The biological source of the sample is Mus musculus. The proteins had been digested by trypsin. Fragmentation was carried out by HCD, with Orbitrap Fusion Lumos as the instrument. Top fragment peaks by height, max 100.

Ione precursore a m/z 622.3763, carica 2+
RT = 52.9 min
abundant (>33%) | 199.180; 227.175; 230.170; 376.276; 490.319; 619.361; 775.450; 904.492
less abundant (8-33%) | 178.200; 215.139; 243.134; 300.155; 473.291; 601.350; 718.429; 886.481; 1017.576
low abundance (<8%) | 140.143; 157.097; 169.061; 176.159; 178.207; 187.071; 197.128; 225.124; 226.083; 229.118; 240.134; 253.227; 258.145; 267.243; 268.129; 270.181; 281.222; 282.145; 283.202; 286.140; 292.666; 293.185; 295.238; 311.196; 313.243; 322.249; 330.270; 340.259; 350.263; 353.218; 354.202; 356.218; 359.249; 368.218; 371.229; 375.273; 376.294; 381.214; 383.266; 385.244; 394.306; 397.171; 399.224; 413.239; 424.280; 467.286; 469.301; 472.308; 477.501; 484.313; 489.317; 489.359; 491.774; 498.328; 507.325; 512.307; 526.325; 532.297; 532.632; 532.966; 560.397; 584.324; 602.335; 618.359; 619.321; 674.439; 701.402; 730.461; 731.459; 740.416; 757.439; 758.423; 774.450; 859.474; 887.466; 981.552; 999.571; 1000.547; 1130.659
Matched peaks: y(1) +K(tmt) = 376.28; y(2) +N = 490.32; y(3) +E = 619.36; y(4) +V = 718.43; y(5) +G = 775.45; y(6) +E = 904.49; y(7) +L = 1017.58; y(8) +L = 1130.66; b(2) +LL = 227.18; b(3) +L = 340.26; b(4) +E = 469.30; b(5) +G = 526.33; y(1)-17 = 359.25; y(2)-18 = 472.31; y(2)-17 = 473.29; y(3)-18 = 601.35; y(3)-17 = 602.34; y(4)-17 = 701.40; y(5)-18 = 757.44; y(5)-17 = 758.42; y(6)-18 = 886.48; y(6)-17 = 887.47; y(7)-18 = 999.57; y(7)-17 = 1000.55; b(3)-18 = 322.25; a(2) = 199.18; a(5) = 498.33; int. GV = 157.10; int. EG-18 = 169.06; int. EG = 187.07; int. LE-28 = 215.14; int. LE-18 = 225.12; int. VE = 229.12; int. LE = 243.13; int. EGV-18 = 268.13; int. LEG-18 = 282.15; int. EGV = 286.14; int. LEG = 300.16; int. LLE = 356.22; int. LEGV = 399.22; int. LLEG = 413.24; intact tag = 230.17
Assignment: LLLEGVENK(tmt)
P(correct): 99%
Mods: a TMT 6/10/11-plex tag on K9; Calculated mass: 1242.7386 Da; Precursor error: -0.5 ppm; From protein: Long-chain-fatty-acid--CoA ligase 1 (Acsl1, P41216); Protein positions: 209-217; Species: Mus musculus; Observed mass: 1242.738 Da